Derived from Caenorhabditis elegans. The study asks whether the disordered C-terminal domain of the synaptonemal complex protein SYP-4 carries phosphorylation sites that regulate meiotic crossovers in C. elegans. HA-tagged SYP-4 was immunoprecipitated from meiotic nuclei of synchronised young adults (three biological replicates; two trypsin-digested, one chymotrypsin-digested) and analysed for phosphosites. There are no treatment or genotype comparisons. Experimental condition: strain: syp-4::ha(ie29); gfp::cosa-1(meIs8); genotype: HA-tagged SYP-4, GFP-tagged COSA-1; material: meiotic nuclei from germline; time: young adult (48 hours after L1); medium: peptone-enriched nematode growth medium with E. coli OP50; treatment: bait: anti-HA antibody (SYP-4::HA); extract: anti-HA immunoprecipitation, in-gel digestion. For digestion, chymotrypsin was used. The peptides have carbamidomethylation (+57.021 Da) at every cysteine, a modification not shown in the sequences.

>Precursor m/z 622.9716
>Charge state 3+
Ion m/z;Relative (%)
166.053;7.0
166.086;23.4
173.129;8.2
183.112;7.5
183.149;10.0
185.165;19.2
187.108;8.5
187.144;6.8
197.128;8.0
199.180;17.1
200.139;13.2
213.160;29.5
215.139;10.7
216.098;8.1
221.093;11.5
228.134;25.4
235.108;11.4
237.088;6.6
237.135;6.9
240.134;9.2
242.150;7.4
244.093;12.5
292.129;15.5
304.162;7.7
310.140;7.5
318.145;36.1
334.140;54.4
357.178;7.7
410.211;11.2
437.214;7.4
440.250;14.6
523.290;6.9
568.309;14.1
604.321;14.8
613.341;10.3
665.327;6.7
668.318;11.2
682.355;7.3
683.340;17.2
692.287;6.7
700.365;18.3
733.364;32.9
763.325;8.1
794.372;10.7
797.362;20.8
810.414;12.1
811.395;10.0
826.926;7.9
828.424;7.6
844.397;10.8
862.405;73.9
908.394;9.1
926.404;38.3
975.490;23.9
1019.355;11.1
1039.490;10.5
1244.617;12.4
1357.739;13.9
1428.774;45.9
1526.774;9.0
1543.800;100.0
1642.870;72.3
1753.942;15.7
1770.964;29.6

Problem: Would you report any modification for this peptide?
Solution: Yes. What should be reported: oxidation on M11.

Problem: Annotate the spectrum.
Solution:
166.086 y1
668.318 y5
797.362 y6
926.404 y7
1039.490 y8
216.098 b2
700.365 b6
828.424 b7
604.321 y5-CH4SO
733.364 y6-CH4SO
862.405 y7-CH4SO
908.394 y7-H2O
975.490 y8-CH4SO
440.250 b4-NH3
568.309 b5-NH3
682.355 b6-H2O
683.340 b6-NH3
810.414 b7-H2O
811.395 b7-NH3

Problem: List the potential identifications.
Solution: QSKLQDQIEEM(ox)RAQF [confident]

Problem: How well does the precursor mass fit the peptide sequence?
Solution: Computed m/z 622.9720, giving -0.6 ppm error.